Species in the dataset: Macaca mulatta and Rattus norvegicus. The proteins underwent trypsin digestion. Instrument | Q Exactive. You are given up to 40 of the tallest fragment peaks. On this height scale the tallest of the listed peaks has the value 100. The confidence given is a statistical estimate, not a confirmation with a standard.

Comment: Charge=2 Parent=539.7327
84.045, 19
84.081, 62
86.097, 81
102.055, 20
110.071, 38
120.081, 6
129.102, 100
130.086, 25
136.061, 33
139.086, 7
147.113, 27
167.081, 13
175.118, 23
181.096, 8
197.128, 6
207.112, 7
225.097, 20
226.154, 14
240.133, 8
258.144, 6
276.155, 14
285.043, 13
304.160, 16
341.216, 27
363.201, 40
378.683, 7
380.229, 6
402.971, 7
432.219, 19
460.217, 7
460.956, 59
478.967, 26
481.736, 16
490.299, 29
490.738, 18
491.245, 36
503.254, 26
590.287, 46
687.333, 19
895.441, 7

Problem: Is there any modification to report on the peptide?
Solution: Yes, the peptide has cyclisation to pyroglutamate on the N-terminus and phosphorylation on S3.

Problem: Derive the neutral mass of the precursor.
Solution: By the relation M = (m/z − 1.00728) × 2, M is 1077.451 Da.

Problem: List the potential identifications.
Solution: [Gln->pyro-Glu]-QLS[Phospho]PSAQER
ID confidence: confident
Alternatives: none in contention

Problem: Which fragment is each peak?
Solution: 84.045 a(1), 86.097 imm(L/I), 102.055 imm(E), 175.118 y(1), 197.128 a(2), 207.112 b(2)-H2O, 304.160 y(2), 378.683 y(7)-H3PO4(2+), 432.219 y(3), 490.738 precursor-H3PO4(2+), 503.254 y(4), 590.287 y(5), 687.333 y(6)

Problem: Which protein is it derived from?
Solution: Ankyrin repeat domain 24 (EBI3, A0A5F8AAM2, Macaca mulatta), residues 549 to 557.